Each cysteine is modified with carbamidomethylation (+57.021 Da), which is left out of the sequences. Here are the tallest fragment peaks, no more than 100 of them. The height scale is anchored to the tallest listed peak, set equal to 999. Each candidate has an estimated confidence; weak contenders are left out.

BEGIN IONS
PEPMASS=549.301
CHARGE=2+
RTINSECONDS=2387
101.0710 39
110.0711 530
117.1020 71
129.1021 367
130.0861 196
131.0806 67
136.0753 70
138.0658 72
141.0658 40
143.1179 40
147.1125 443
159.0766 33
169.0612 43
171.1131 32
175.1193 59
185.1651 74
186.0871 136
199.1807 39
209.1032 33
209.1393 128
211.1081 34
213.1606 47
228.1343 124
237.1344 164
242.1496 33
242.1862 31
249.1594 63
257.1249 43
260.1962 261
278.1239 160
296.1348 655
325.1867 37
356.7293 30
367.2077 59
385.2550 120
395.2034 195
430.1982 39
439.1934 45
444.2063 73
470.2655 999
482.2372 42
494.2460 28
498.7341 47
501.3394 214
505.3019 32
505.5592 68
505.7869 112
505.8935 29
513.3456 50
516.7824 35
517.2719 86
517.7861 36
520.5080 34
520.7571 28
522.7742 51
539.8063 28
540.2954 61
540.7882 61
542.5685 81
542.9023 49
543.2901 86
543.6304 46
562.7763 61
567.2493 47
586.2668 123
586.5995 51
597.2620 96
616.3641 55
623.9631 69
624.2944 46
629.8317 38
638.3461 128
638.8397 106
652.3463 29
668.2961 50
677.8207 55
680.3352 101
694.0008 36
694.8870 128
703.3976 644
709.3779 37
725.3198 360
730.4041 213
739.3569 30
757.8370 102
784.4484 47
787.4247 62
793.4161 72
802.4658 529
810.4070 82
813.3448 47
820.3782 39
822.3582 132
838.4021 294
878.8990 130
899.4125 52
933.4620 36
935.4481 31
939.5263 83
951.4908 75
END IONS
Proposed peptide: SAHVSDAGIIK
Confidence: 0.99
Modified residues: none; Theoretical neutral mass: 1096.5877 Da; Intensity explained: 65%; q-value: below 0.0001; Measured neutral mass: 1096.587 Da; Order not fixed by the main ion series: none
Peak identities: {"H immonium": 110.0711, "y1-H2O": 129.1021, "y1-NH3": 130.0861, "a2": 131.0806, "b2-H2O": 141.0658, "int(GI-CO)": 143.1179, "y1": 147.1125, "b2": 159.0766, "int(GI)": 171.1131, "int(AH)": 209.1032, "int(HV-CO)": 209.1393, "int(HV)": 237.1344, "int(AGI)": 242.1496, "y2-H2O": 242.1862, "y2": 260.1962, "b3-H2O": 278.1239, "b3": 296.1348, "a4": 367.2077, "b4": 395.2034, "int(HVSD)": 439.1934, "y9++": 470.2655, "b5": 482.2372, "y5": 501.3394, "y10++": 505.7869, "prec-H2O++": 540.2954, "prec-NH3++": 540.7882, "b6": 597.2620, "y6": 616.3641, "b7": 668.2961, "y7": 703.3976, "b8": 725.3198, "y8-H2O": 784.4484, "y8": 802.4658, "a9": 810.4070, "b9": 838.4021, "y9": 939.5263, "b10": 951.4908}

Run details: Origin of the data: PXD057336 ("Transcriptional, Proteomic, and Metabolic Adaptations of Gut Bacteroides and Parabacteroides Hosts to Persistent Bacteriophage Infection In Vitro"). Digest: trypsin. Instrument: Orbitrap Exploris 480, HCD.